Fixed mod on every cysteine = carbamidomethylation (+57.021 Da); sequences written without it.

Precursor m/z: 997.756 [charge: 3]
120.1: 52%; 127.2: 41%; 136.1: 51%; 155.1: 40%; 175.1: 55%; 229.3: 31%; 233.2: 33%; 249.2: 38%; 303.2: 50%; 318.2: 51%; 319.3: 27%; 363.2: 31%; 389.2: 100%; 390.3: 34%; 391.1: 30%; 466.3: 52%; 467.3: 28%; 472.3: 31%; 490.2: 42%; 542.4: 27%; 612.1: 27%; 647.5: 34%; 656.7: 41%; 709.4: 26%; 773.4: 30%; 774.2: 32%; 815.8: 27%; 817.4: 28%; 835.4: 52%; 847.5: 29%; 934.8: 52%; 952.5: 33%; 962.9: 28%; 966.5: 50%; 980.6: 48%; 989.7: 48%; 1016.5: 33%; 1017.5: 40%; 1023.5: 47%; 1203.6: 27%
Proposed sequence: GPYATFNTPYQAM[+15.9949]FNANANECM[+15.9949]YQR (90%)
Chemical formula: C129H183N35O42S3
Theoretical neutral mass: 2990.2422 Da
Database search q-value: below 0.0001
Observed mass: 2990.246 Da
Order taken from the database: G1-P2, F6-A12, M13-A18, N19-E20, C21-M22
Ions assigned: imm. F = 120.1, a2 = 127.2, imm. Y = 136.1, b2 = 155.1, y1 = 175.1, y2 = 303.2, b3 = 318.2, b4 = 389.2, b4 M+1 = 390.3, y3 = 466.3, b5-18 = 472.3, b5 = 490.2, b12-18(2+) = 647.5, b12(2+) = 656.7, y5 = 773.4, b8-17 = 835.4, y7 = 1016.5

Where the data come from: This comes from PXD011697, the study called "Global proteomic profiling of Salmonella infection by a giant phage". Sample source (organism): Salmonella phage SPN3US. Experimental condition: material: cells; medium: M9CA medium with glucose. The sample was digested using trypsin. The measurements were made on Orbitrap Fusion Lumos. The fragment scans are low resolution (about ±0.5 m/z).